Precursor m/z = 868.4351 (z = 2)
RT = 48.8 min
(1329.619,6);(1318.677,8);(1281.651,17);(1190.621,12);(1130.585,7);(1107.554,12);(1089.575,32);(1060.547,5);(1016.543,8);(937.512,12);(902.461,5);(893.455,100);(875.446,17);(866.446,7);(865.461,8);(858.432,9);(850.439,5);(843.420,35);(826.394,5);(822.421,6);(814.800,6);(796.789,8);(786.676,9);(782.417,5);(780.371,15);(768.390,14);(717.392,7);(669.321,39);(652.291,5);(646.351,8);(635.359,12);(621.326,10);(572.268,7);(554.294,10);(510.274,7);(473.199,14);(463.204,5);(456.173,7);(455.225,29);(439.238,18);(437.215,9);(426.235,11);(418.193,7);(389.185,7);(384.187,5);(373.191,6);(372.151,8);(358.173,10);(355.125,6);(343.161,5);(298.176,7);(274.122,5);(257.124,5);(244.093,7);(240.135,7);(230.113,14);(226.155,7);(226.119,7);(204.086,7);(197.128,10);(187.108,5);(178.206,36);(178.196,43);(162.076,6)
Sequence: APASQPPMIPVTQQDVG (0.90)
PTMs: none
Elemental formula: C75H122N20O25S
Calculated monoisotopic mass: 1734.8611 Da
Error: -3.1 ppm
From protein: PRA1 family protein (LOC112291536, A9SVV2)
Organism: Physcomitrium patens
Residues whose order the peaks leave open: A1-A3, S4-Q5, P6-M8, P10-V11, Q14-G17
Peak assignments:
418.193 → y4
843.420 → y8
1281.651 → y12
240.135 → b3
455.225 → b5
780.371 → b8
893.455 → b9
1089.575 → b11
1190.621 → b12
1318.677 → b13
826.394 → y8-NH3
437.215 → b5-H2O
875.446 → b9-H2O
865.461 → a9
298.176 → internal-PVT
343.161 → internal-QDV
358.173 → internal-TQQ
372.151 → internal-QQD
384.187 → internal-PASQ
426.235 → internal-PVTQ
439.238 → internal-PPMI
473.199 → internal-TQQD
554.294 → internal-PVTQQ
635.359 → internal-PPMIPV
669.321 → internal-PVTQQD

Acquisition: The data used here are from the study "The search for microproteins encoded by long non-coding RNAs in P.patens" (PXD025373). The sample derives from Physcomitrium patens. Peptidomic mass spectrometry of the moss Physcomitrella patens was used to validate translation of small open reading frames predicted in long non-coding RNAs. Note that the peptides were measured with no protease digestion. Instrument: Q Exactive HF, HCD.